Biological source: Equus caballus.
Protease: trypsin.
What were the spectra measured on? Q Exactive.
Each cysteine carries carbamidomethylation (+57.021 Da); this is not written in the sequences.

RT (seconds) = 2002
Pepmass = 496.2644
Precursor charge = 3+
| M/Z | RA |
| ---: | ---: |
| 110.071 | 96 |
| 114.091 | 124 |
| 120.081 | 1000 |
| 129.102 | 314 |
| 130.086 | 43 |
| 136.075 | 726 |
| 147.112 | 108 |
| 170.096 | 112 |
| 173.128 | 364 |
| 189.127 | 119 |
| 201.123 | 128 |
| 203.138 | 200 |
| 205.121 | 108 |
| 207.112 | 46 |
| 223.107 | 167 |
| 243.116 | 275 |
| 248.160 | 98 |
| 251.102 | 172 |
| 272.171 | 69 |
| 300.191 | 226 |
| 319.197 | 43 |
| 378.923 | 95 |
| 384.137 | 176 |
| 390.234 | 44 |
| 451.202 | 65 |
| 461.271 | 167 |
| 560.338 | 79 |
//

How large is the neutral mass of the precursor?
1485.771 Da. Working: subtract the proton mass 1.00728 from the m/z, then multiply by 3.

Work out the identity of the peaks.
147.11 = y1+, 248.16 = y2+, 319.20 = y3+, 390.23 = y4+, 461.27 = y5+, 560.34 = y6+, 201.12 = b2+, 129.10 = y1-H2O+, 130.09 = y1-NH3+, 173.13 = a2+, 223.11 = internal YS-CO, 251.10 = internal YS, 120.08 = imm. F, 136.08 = imm. Y

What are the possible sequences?
SLESLYSFVAAATK (confidence 0.99)

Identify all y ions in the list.
y1, y2, y3, y4, y5 and y6.